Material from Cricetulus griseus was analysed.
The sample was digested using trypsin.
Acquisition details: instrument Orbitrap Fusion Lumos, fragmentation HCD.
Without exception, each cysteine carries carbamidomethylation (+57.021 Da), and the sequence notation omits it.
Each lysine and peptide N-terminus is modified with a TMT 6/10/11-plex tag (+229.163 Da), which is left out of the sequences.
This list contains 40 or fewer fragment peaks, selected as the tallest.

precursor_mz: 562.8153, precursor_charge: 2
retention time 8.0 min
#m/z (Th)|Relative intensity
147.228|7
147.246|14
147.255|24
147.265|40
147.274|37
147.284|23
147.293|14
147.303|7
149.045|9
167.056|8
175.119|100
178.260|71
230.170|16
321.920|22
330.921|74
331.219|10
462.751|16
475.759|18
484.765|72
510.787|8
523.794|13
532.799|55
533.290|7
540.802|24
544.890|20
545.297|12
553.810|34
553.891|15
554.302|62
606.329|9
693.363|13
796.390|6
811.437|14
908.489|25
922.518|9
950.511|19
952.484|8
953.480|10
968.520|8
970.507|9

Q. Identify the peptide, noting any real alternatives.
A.
  TTSSSTRR (good, 90%)

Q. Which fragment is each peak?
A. y(1) 175.119 | tag ion 230.170 | b(1) 331.219 | b(7)^2 475.759 | precursor-18^2 553.810 | precursor-17^2 554.302 | b(4) 606.329 | b(5) 693.363 | a(7) 922.518 | b(7) 950.511